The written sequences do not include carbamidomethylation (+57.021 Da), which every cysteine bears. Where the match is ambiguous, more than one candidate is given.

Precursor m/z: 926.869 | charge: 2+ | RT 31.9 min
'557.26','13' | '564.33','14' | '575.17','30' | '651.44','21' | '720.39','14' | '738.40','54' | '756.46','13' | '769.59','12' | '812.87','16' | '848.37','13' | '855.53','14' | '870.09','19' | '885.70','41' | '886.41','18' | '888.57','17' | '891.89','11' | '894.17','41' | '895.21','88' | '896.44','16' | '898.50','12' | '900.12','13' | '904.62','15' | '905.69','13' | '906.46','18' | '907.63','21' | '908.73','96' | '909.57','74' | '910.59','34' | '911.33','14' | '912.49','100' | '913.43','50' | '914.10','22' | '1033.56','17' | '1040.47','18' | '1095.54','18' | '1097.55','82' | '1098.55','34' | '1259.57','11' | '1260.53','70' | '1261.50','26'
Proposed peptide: GGGGSGGYYGQGGM[+15.9949]SGGGW[+31.9898]R
Match confidence: 80%
Annotation: 564.33 is y5 | 575.17 is b8-18 | 651.44 is y6 | 738.40 is b9-18 | 756.46 is b9 | 769.59 is y15(2+) | 812.87 is y16(2+) | 855.53 is y8 | 870.09 is y18(2+) | 898.50 is y19(2+) | 912.49 is y9 | 913.43 is y9 M+1 | 1040.47 is y10 | 1097.55 is y11 | 1098.55 is y11 M+1 | 1260.53 is y12 | 1261.50 is y12 M+1

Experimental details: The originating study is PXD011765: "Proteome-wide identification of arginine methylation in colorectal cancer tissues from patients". Sampled organism(s): Homo sapiens. Experimental condition: material: colon tumour tissue, pooled from 10 patients; clinical group: colorectal cancer stage II and III. Proteolysis: trypsin. Acquisition: CID on LTQ Orbitrap Velos. Fragment tolerance: 0.5 m/z.